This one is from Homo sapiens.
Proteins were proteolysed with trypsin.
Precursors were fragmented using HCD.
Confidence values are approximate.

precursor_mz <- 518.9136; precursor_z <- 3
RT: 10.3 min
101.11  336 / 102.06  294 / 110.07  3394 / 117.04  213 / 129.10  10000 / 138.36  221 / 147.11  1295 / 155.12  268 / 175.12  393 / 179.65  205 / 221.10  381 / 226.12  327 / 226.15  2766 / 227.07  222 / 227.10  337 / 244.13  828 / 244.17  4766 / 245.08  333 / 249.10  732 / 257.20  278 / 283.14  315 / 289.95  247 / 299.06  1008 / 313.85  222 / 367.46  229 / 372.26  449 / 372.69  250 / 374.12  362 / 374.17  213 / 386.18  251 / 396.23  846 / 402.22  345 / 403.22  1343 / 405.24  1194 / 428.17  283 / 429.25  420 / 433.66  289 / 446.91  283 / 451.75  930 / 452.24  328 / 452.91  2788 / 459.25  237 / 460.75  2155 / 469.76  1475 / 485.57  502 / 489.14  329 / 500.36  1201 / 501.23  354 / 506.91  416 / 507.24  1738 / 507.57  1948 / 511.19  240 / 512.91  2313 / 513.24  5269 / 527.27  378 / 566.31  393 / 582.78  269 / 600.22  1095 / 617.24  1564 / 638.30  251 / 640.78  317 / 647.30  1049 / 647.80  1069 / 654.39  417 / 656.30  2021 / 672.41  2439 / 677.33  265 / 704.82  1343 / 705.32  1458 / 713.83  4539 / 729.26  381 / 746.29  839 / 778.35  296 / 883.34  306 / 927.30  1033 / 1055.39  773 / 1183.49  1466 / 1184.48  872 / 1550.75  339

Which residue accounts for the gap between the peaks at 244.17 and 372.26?
Spacing 128.09 -> lysine (K), residue mass 128.09.

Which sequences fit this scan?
{"KDEEDEHGDKKPK": 0.90}

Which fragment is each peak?
a1 at 101.11 | immonium E at 102.06 | immonium H at 110.07 | y1-H2O at 129.10 | y1 at 147.11 | b2-H2O at 226.12 | y2-H2O at 226.15 | int. DE-H2O at 227.07 | b2-NH3 at 227.10 | b2 at 244.13 | y2 at 244.17 | int. DE at 245.08 | int. KK at 257.20 | y3 at 372.26 | int. DEE at 374.12 | y7-H2O 2+ at 396.23 | y7 2+ at 405.24 | int. GDKK at 429.25 | y8-H2O 2+ at 460.75 | y8 2+ at 469.76 | int. DEED at 489.14 | y4 at 500.36 | parent-H2O 3+ at 512.91 | parent-NH3 3+ at 513.24 | y9 2+ at 527.27 | y10-H2O 2+ at 582.78 | b5-NH3 at 600.22 | b5 at 617.24 | y11-H2O 2+ at 647.30 | y11-NH3 2+ at 647.80 | y6 at 672.41 | b12 2+ at 704.82 | y12-NH3 2+ at 705.32 | y12 2+ at 713.83 | b6-NH3 at 729.26 | b6 at 746.29 | b7 at 883.34 | b9 at 1055.39 | b10 at 1183.49

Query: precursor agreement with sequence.
Theoretical m/z = 518.9180, thus error = -8.5 ppm.